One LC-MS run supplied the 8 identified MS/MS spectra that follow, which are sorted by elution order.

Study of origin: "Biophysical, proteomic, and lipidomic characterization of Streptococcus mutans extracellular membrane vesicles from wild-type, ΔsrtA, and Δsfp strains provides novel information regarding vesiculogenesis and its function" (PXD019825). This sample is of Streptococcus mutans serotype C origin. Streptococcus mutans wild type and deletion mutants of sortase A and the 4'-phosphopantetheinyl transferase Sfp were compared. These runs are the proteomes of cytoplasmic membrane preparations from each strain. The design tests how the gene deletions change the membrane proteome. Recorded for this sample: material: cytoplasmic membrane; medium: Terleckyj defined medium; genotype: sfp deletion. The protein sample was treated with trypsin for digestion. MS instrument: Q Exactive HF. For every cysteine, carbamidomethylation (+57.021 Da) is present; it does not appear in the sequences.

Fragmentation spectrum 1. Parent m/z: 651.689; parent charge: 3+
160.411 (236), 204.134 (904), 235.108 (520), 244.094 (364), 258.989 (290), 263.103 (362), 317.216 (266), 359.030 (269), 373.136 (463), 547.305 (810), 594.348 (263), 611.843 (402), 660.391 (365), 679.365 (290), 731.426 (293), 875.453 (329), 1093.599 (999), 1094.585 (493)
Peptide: FDQEVIKPQHAIETIGK [0.90]
Modified residues: none | Calculated mass: 1952.0367 Da | Intensity explained: 72% | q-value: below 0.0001
Fragment assignments: y2+ (204.134), y3+ (317.216), y5+ (547.305), y6+ (660.391), y7+ (731.426), y10+ (1093.599), b2+ (263.103), b15++ (875.453), a2+ (235.108), internal DQ (244.094), internal DQE (373.136)

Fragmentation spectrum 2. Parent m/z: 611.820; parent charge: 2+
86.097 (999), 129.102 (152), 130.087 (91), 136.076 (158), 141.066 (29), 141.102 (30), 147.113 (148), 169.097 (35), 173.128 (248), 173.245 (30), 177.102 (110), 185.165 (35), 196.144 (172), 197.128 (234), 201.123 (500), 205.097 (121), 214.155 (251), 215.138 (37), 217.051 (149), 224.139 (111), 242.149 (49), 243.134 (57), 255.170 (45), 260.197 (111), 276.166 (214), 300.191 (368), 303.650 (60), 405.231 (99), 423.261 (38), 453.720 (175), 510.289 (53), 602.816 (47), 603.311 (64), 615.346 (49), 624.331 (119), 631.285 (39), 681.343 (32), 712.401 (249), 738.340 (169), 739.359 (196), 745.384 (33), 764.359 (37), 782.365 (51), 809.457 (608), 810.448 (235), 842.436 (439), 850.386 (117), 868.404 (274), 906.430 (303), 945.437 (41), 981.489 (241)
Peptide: QLLEDNSYLK [0.99]
Modified residues: none | Calculated mass: 1221.6241 Da | Intensity explained: 40% | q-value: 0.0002
Fragment assignments: y1+ (147.113), y2+ (260.197), y3+ (423.261), y4+ (510.289), y5+ (624.331), y6+ (739.359), y7+ (868.404), y8+ (981.489), b2+ (242.149), y1-H2O+ (129.102), y1-NH3+ (130.087), y7-H2O+ (850.386), b2-H2O+ (224.139), b7-H2O+ (782.365), b8-H2O+ (945.437), a2+ (214.155), prec-H2O++ (602.816), prec-NH3++ (603.311), L/I immonium (86.097), Y immonium (136.076)

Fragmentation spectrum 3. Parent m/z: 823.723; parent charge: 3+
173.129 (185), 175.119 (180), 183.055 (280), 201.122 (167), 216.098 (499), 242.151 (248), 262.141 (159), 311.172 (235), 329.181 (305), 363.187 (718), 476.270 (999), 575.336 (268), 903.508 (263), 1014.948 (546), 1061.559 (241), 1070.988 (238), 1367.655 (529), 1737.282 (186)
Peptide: LSQLFESCHDFSDSQLVLTDK [0.90]
Modified residues: only the fixed ones | Calculated mass: 2468.1530 Da | Intensity explained: 77% | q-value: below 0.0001
Fragment assignments: y2+ (262.141), y3+ (363.187), y4+ (476.270), y5+ (575.336), y8+ (903.508), y12+ (1367.655), y18++ (1070.988), b2+ (201.122), b3+ (329.181), b3-H2O+ (311.172), a2+ (173.129), internal SQ (216.098), internal QL (242.151)

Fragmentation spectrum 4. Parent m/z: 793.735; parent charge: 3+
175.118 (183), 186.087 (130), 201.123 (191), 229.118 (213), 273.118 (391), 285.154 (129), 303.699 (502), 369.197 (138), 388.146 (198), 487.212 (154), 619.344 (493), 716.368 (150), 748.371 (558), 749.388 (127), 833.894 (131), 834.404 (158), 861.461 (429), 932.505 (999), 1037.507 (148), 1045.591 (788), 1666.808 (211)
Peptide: IDSGQVIYDDEVIAIEHLGHR [0.90]
Modified residues: none | Calculated mass: 2378.1866 Da | Intensity explained: 79% | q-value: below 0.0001
Fragment assignments: y1+ (175.118), y3+ (369.197), y5+ (619.344), y6+ (748.371), y7+ (861.461), y8+ (932.505), y9+ (1045.591), y14+ (1666.808), b2+ (229.118), a2+ (201.123), internal GQ (186.087), internal SGQ (273.118), internal GQV (285.154), internal DSGQ (388.146)

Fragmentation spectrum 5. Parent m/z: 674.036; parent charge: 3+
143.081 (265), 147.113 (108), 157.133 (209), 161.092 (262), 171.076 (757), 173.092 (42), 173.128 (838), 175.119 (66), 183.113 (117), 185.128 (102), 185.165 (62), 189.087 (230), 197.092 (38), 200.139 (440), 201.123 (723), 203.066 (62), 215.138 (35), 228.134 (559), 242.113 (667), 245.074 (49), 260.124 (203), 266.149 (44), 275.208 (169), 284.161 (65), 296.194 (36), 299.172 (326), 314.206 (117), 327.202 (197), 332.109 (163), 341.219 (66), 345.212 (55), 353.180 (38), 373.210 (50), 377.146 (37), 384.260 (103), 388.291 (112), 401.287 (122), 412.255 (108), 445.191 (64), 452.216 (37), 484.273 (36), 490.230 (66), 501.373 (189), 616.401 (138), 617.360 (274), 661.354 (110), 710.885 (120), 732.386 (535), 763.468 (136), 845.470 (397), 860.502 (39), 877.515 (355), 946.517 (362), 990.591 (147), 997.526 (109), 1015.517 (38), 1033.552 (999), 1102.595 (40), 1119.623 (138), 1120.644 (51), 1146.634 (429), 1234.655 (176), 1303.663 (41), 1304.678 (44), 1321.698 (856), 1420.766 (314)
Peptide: STAINLVSDEINFDILKK [0.99]
Modified residues: none | Calculated mass: 2019.0888 Da | Intensity explained: 45% | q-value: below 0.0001
Fragment assignments: y1+ (147.113), y2+ (275.208), y3+ (388.291), y4+ (501.373), y5+ (616.401), y6+ (763.468), y7+ (877.515), y8+ (990.591), y10+ (1234.655), y11+ (1321.698), y11++ (661.354), y12+ (1420.766), y12++ (710.885), b2+ (189.087), b3+ (260.124), b4+ (373.210), y11-NH3+ (1304.678), b2-H2O+ (171.076), b3-H2O+ (242.113), a2+ (161.092), a4+ (345.212), internal AIN (299.172), internal NLV (327.202), internal SDE (332.109), internal INL (341.219), internal NFD (377.146), internal AINL (412.255), internal SDEI (445.191), internal INFD (490.230)
Looks chimeric with: SIISTIDTDLLR, 2+, precursor 673.88. Ions: y1+ (175.119), b2+ (201.123), b3+ (314.206), y3+ (401.287), y5+ (617.360), y6+ (732.386), y7+ (845.470), y8+ (946.517), y9+ (1033.552), y10+ (1146.634)

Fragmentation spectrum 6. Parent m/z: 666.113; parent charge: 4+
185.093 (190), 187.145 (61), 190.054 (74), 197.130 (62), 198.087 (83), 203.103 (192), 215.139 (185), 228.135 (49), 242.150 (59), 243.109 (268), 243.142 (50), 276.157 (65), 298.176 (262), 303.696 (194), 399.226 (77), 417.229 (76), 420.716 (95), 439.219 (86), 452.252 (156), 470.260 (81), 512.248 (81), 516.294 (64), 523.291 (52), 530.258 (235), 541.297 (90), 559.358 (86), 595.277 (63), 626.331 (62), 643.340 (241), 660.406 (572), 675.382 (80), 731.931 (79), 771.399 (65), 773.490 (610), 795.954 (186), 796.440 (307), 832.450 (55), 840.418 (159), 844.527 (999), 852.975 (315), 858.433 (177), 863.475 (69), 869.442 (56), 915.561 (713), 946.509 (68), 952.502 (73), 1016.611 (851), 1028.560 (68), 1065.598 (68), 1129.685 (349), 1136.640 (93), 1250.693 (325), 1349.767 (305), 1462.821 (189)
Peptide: NKEASIQSVNGAIVNALRPFLYEK [0.99]
Modified residues: none | Calculated mass: 2660.4286 Da | Intensity explained: 35% | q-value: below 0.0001
Fragment assignments: y2+ (276.157), y3+ (439.219), y6+ (796.440), y8+ (1065.598), y9+ (1136.640), y10+ (1250.693), y11+ (1349.767), y11++ (675.382), y12+ (1462.821), y12++ (731.931), y14++ (795.954), y15++ (852.975), b2+ (243.142), b5+ (530.258), b6+ (643.340), b7+ (771.399), b8+ (858.433), b5-H2O+ (512.248), b8-H2O+ (840.418), b8-H2O++ (420.716), internal GAI (242.150), internal NGA (243.109)

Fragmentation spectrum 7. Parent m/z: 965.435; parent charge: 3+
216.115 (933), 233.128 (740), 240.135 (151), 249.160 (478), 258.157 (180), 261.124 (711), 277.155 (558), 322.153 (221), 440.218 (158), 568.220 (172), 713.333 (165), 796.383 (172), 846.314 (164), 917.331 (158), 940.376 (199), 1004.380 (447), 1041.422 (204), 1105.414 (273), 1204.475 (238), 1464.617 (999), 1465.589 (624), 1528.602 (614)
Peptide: IYYPAAGLSTDTIPYYTSAYDMDM[Oxidation]R [0.85]
Modified residues: oxidation on M24 | Calculated mass: 2893.2826 Da | Intensity explained: 46% | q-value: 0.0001
Fragment assignments: y2+ (322.153), y4+ (568.220), y6+ (846.314), y7+ (917.331), y8+ (1004.380), y9+ (1105.414), y12+ (1528.602), b2+ (277.155), b3+ (440.218), y2-CH4SO+ (258.157), y8-CH4SO+ (940.376), y9-CH4SO+ (1041.422), a2+ (249.160), internal PAA (240.135)

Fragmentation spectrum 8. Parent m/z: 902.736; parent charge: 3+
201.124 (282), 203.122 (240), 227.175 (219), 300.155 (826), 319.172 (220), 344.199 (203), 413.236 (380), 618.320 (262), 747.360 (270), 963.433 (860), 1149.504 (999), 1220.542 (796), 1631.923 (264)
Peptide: VYEM[Oxidation]FM[Oxidation]GPLDASIAWSEEGLEGSR [0.90]
Modified residues: oxidation on M4 and oxidation on M6 | Calculated mass: 2705.1989 Da | Intensity explained: 78% | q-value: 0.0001
Fragment assignments: y3+ (319.172), y6+ (618.320), y7+ (747.360), y9+ (963.433), y10+ (1149.504), y11+ (1220.542), internal SI (201.124), internal LDA (300.155)